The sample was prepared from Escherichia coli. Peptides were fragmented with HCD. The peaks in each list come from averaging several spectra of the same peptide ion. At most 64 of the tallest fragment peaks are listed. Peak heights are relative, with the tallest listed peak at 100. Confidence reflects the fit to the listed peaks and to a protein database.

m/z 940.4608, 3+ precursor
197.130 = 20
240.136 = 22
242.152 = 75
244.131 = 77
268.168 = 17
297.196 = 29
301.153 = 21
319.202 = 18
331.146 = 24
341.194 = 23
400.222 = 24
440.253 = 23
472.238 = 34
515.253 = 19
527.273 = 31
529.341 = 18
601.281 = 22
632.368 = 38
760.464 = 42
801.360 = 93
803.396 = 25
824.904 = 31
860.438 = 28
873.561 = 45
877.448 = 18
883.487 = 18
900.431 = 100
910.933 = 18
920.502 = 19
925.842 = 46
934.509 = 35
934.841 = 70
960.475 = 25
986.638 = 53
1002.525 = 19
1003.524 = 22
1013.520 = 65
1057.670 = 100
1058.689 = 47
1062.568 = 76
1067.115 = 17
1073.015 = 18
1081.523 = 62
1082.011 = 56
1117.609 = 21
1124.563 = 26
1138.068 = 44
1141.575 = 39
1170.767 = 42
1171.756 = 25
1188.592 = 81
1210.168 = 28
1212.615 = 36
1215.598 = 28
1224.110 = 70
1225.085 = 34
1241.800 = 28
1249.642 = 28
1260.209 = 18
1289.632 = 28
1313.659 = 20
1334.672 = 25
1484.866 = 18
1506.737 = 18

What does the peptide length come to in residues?
It has 26 residues.

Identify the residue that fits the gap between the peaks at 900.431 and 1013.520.
Between the peaks lies a gap of 113.089, matching leucine or isoleucine (L/I), for which the residue mass is 113.084.

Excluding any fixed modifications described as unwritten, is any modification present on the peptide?
Yes, report a sodium ion in place of a proton on D12.

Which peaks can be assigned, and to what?
242.152: b3
301.153: int TAQ
331.146: int GAMA
341.194: y3
400.222: int ATIN
472.238: y4
527.273: b6-H2O
601.281: y5
801.360: y7
900.431: y8
910.933: y16²⁺
960.475: y17²⁺
1013.520: y9
1073.015: y19-NH3²⁺
1081.523: y19²⁺
1082.011: y19²⁺ iso1
1124.563: y10-NH3
1138.068: y20²⁺
1141.575: y10
1188.592: y21²⁺
1212.615: y11
1215.598: y22-NH3²⁺
1224.110: y22²⁺
1249.642: b12
1289.632: y23²⁺
1313.659: y12
1506.737: b14

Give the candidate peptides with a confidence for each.
LGAMATINQVIDQETAQLVAEEMGHK and a sodium ion in place of a proton (+21.982 Da), position not fixed by the fragments - 0.99

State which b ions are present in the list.
b3, b12 and b14.

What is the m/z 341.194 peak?
Assignment for m/z 341.194: y3, i.e. the last 3 residues (GHK), charge 1+.